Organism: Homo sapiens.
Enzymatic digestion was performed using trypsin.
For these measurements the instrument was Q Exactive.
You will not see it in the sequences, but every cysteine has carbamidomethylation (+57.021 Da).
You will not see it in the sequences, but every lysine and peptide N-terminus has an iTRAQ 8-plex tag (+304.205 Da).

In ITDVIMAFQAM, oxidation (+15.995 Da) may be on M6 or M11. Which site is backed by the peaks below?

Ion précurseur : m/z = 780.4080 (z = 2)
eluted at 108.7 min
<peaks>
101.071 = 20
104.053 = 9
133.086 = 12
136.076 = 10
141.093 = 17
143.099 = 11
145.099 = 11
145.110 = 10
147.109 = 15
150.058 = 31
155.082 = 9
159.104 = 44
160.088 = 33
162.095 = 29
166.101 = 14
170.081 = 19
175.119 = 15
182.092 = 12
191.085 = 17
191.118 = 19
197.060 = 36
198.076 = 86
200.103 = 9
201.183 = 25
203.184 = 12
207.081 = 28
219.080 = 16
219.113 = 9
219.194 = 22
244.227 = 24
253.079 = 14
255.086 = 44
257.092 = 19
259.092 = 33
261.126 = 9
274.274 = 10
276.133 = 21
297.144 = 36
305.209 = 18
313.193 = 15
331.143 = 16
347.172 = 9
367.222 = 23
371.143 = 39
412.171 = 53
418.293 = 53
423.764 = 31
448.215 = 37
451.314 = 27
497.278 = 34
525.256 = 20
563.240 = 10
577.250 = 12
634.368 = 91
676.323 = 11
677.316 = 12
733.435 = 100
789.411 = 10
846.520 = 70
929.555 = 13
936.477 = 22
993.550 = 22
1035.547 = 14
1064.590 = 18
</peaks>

The evidence from y1+ at 150.058, b6+ at 993.550 and b7+ at 1064.590 fits M6 and not M11. The modification sits at M6, so the peptide is ITDVIM[Oxidation]AFQAM.

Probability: 0.99
Peak identities: 150.06 y1+; 418.29 b1+; 634.37 b3+; 733.44 b4+; 846.52 b5+; 993.55 b6+; 1064.59 b7+; 331.14 y3-H2O+; 929.56 b6-CH4SO+; 347.17 AFQ internal; 101.07 Q immonium; 104.05 M immonium; 305.21 whole tag